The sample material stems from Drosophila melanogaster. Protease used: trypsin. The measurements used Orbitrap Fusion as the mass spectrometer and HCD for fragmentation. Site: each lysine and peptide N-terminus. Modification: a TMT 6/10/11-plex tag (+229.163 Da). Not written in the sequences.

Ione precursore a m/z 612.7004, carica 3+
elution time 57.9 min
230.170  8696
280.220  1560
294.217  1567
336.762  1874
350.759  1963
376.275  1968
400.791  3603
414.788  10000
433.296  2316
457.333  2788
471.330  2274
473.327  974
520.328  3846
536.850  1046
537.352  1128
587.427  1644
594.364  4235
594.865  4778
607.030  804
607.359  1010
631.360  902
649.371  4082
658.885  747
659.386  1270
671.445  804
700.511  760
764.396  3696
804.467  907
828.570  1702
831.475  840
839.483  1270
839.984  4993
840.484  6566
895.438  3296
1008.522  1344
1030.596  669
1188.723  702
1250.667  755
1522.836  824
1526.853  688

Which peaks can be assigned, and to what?
y1 (376.275), y2 (433.296), y3 (520.328), y4 (649.371), y5 (764.396), y6 (895.438), y7 (1008.522), b1 (587.427), b1 2+ (294.217), b2 (700.511), b2 2+ (350.759), b3 (828.570), b3 2+ (414.788), b4 2+ (471.330), b5 2+ (536.850), b6 2+ (594.364), b7 2+ (658.885), y4-H2O (631.360), precursor-NH3 3+ (607.030), intact tag (230.170), b5 2+ iso1 (537.352), b6 2+ iso1 (594.865), precursor-NH3 3+ iso1 (607.359)

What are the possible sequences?
KLQIMDESGK
Posterior probability: 0.99